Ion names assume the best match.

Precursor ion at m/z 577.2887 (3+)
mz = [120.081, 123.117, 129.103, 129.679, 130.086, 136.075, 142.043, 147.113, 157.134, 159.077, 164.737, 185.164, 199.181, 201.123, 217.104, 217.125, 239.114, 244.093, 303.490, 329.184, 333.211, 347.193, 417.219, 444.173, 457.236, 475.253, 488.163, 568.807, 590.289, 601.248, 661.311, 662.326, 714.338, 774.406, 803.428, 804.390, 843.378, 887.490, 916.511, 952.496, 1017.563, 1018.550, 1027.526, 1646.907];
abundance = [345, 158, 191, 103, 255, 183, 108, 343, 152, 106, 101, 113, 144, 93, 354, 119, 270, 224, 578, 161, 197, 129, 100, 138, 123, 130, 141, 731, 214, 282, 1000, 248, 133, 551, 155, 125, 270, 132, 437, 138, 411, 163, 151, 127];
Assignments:
129.10  y1-H2O
130.09  y1-NH3
147.11  y1
201.12  y2-NH3
244.09  b2
329.18  y3-H2O
347.19  y3
444.17  internal ADQE
457.24  y4-H2O
475.25  y4
488.16  b4
590.29  y5
601.25  b5
661.31  y6
714.34  b6
774.41  y7
843.38  b7
887.49  y8
Candidate: DQEDLLELLADQEAK, probability 0.99
Modifications: none | Molecular formula: C73H120N18O30 | Theoretical neutral mass: 1728.8418 Da | Intensity explained: 44% | Backbone bonds with an ion: 11 of 14 | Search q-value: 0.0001 | Protein: General vesicular transport factor p115 (p115, Q9W3N6) | Order taken from the database: D1-Q2, E3-D4, E13-A14

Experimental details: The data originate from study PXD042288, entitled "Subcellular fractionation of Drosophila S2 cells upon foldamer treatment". The biological source of the sample is Drosophila melanogaster. Recorded for this sample: material: cultured cells; medium: Schneider's Drosophila medium; time: 48 h. The enzyme used for digestion was trypsin. Fragmentation: HCD; instrument: Q Exactive HF.